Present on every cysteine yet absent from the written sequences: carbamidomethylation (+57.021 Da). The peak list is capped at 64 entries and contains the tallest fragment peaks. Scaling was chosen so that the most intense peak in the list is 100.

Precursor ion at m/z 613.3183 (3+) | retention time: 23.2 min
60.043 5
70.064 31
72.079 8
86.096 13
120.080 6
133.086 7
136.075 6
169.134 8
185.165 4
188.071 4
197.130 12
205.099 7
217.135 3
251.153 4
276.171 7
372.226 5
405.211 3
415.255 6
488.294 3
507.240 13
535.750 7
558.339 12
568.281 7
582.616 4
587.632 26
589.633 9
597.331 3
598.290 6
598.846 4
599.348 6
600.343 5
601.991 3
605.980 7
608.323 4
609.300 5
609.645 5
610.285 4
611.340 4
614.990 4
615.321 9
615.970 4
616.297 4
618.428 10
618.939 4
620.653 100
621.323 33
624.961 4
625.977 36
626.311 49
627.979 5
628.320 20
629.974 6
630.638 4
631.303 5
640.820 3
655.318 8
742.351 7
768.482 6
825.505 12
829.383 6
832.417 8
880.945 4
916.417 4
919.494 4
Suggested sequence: VPFTLPLGPSSSSYETR (confidence 0.99)
Chemical formula: C83H128N20O27
Calculated mass: 1836.9258 Da
Intensity explained: 20%
Neutral mass: 1836.933 Da
Explained peaks: 86.096 [imm(L/I)], 169.134 [a(2)], 197.130 [b(2)], 276.171 [y(2)], 405.211 [y(3)], 507.240 [y(9)++], 535.750 [y(10)++], 558.339 [b(5)], 568.281 [y(4)], 640.820 [y(12)++], 655.318 [y(5)], 742.351 [y(6)], 768.482 [b(7)], 825.505 [b(8)], 829.383 [y(7)], 916.417 [y(8)]

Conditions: Protein cleavage by trypsin. Fragmented using CID.